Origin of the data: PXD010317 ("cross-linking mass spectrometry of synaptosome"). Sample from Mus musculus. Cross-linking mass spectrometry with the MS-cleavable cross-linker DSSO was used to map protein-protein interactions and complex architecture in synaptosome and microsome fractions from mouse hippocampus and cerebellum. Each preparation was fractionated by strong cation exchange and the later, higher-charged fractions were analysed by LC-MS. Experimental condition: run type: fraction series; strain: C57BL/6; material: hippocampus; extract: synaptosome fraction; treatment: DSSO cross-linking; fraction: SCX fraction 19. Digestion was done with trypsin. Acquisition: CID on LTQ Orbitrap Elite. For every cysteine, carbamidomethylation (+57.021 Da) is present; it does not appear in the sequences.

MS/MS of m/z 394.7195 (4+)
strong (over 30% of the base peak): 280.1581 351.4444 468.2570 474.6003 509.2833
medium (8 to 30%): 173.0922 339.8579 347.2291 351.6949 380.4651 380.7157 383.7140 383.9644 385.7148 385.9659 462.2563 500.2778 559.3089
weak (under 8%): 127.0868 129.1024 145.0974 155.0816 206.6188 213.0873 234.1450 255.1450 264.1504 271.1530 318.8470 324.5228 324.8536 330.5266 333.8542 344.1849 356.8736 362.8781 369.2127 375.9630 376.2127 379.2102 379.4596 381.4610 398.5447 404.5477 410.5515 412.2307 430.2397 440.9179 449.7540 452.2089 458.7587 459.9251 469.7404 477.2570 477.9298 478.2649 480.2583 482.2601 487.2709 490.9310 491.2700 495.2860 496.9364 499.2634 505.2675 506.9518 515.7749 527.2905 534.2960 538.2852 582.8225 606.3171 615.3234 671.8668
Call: GPTRPPRPGTPDLSK
Match confidence: 99%
Modified residues: none
Molecular formula: C68H114N22O21
Precursor mass error: -2.5 ppm
Explained intensity: 47%
Backbone bonds with an ion: 11 of 14
Protein: WD repeat-containing protein 7 (Wdr7, Q920I9)
Location: 917-931
Organism: Mus musculus
Peak annotations: 474.6003 is y13^3+, 509.2833 is b5, 280.1581 is y5^2+, 500.2778 is b10-H2O^2+, 347.2291 is y3, 559.3089 is y5, 462.2563 is y4, 380.4651 is y14^4+, 339.8579 is b10^3+, 380.7157 is y14^4+ iso1, 410.5515 is b12^3+, 615.3234 is b12^2+, 582.8225 is y11^2+, 534.2960 is y10^2+, 234.1450 is y2, 606.3171 is b12-H2O^2+, 458.7587 is b9^2+, 506.9518 is y14^3+, 127.0868 is a2, 206.6188 is b4^2+, 155.0816 is b2, 255.1450 is b5^2+, 491.2700 is b5-H2O, 213.0873 is internal-PD, 449.7540 is b9-H2O^2+, 671.8668 is b13^2+, 440.9179 is y12^3+, 412.2307 is b4, 129.1024 is y1-H2O, 271.1530 is y5-H2O^2+, 477.2570 is b14^3+